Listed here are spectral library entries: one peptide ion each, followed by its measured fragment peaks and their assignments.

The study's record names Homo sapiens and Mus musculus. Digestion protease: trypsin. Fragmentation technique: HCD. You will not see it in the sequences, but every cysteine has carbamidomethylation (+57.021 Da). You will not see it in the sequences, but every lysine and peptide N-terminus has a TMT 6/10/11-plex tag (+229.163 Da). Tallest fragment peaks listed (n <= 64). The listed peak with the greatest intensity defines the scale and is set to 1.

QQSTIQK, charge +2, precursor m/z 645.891
110.071 <0.06>
149.294 <0.03>
156.076 <0.02>
173.149 <0.05>
175.118 <0.07>
175.156 <0.04>
176.159 <0.05>
186.152 <0.05>
188.159 <0.08>
230.170 <1.00> (whole tag)
244.021 <0.03>
247.197 <0.06>
248.181 <0.09>
299.136 <0.02>
329.237 <0.02>
330.234 <0.22> (a1)
330.272 <0.02>
344.213 <0.03>
358.229 <0.42> (b1)
375.254 <0.03>
376.276 <0.30> (y1)
458.294 <0.07> (a2)
459.304 <0.02>
486.289 <0.19> (b2)
487.303 <0.07> (y2-17)
504.335 <0.30> (y2)
545.326 <0.06> (a3)
559.333 <0.02>
571.340 <0.02>
572.339 <0.03>
573.321 <0.14> (b3)
612.840 <0.02>
613.846 <0.10>
617.419 <0.15> (y3)
623.881 <0.03>
628.364 <0.02>
629.358 <0.02>
630.342 <0.05>
636.884 <0.04> (precursor-18^2)
637.379 <0.15> (precursor-17^2)
656.354 <0.07> (b4-18)
674.368 <0.26> (b4)
718.468 <0.10> (y4)
743.417 <0.02>
744.407 <0.02>
759.451 <0.05>
769.447 <0.04> (b5-18)
770.427 <0.02> (b5-17)
787.454 <0.17> (b5)
805.498 <0.18> (y5)
887.512 <0.02> (a6)
915.515 <0.15> (b6)
933.549 <0.21> (y6)
1044.581 <0.03>
1061.604 <0.08>
1069.557 <0.03>
1070.586 <0.02>
1098.606 <0.02>
1115.624 <0.05>
1116.618 <0.07>
1118.637 <0.05>
1132.646 <0.21>
1133.647 <0.41>
1136.656 <0.26>
Match probability: 99%

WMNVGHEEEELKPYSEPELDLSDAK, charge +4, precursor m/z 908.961
110.070 <0.10> (imm H)
199.106 <0.05> (int. EP-28)
201.122 <0.03> (int. LS)
227.101 <0.08> (int. EP)
230.169 <0.41> (whole tag)
233.127 <0.04>
313.243 <0.03>
376.275 <0.19> (y1)
416.245 <0.05> (b1)
447.312 <0.35> (y2)
455.214 <0.11> (int. PELD)
463.747 <0.07>
473.328 <1.00>
477.195 <0.04> (int. PYSE)
477.744 <0.10> (b6^2)
516.261 <0.20>
528.268 <0.05>
542.265 <0.12> (b7^2)
547.289 <0.04> (b2)
562.339 <0.21> (y3)
588.358 <0.04>
606.787 <0.13> (b8^2)
645.304 <0.13>
647.671 <0.06> (b12^3)
648.004 <0.08> (b12^3 isotope)
649.372 <0.34> (y4)
661.334 <0.13> (b3)
671.308 <0.10> (b9^2)
732.401 <0.04> (a4)
735.831 <0.08> (b10^2)
736.331 <0.09> (b10^2 isotope)
760.403 <0.10> (b4)
762.457 <0.13> (y5)
817.425 <0.22> (b5)
855.439 <0.04>
859.481 <0.03> (y6-18)
877.482 <0.12> (y6)
900.494 <0.09>
931.405 <0.04>
948.517 <0.03>
954.479 <0.04> (b6)
957.006 <0.06>
969.492 <0.06>
971.003 <0.24> (b12^2)
987.504 <0.03>
990.572 <0.07> (y7)
1051.494 <0.04>
1052.501 <0.04>
1101.565 <0.04>
1116.568 <0.05>
1144.588 <0.04> (b15^2)
1145.072 <0.03>
1173.675 <0.04>
1195.115 <0.03>
1195.601 <0.03>
1209.098 <0.05> (b16^2)
1209.600 <0.09> (b16^2 isotope)
1216.674 <0.08> (y9)
1217.652 <0.03>
1229.641 <0.04>
1327.658 <0.03>
1344.668 <0.40>
1659.869 <0.03>
1660.880 <0.05>
Match probability: 99%

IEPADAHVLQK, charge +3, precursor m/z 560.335
110.071 <0.72> (imm H)
166.061 <0.02>
181.108 <0.06> (int. AH-28)
185.165 <0.02>
192.077 <0.03>
209.103 <0.18> (int. AH)
209.140 <0.07> (int. HV-28)
230.170 <0.26> (whole tag)
237.135 <0.06> (int. HV)
284.124 <0.06> (int. PAD)
285.179 <0.02>
308.172 <0.10> (int. AHV)
315.260 <0.05> (a1)
330.271 <0.01>
332.206 <0.02>
343.255 <0.10> (b1)
376.276 <0.37> (y1)
378.211 <0.03>
395.158 <0.01>
421.256 <0.01> (int. AHVL)
427.277 <0.08> (y5^2)
444.302 <0.03> (a2)
459.257 <0.06>
460.266 <0.03>
462.796 <0.06> (y6^2)
464.227 <0.01>
468.262 <0.28>
472.297 <0.34> (b2)
482.259 <0.54> (b7^2)
486.324 <0.04> (y2-18)
487.309 <0.11> (y2-17)
492.220 <0.02> (int. PADAH)
504.269 <0.01>
504.335 <0.49> (y2)
515.304 <0.01>
517.795 <0.03>
531.793 <0.11> (b8^2)
569.327 <0.01>
582.382 <0.02>
588.334 <0.02> (b9^2)
591.287 <0.01> (int. PADAHV)
599.408 <0.01> (y3-18)
600.394 <0.02> (y3-17)
604.354 <0.04> (y9^2)
612.392 <0.02> (a4)
616.416 <0.02>
617.331 <0.02>
617.419 <1.00> (y3)
640.387 <0.05> (b4)
657.413 <0.02>
659.871 <0.02> (y10-18^2)
683.429 <0.02>
699.460 <0.02> (y4-17)
716.486 <0.43> (y4)
754.414 <0.02>
755.413 <0.80> (b5)
761.435 <0.02>
761.936 <0.02>
798.456 <0.05> (a6)
825.448 <0.02>
826.449 <0.96> (b6)
853.545 <0.03> (y5)
935.509 <0.01> (a7)
963.510 <0.03> (b7)
Match probability: 99%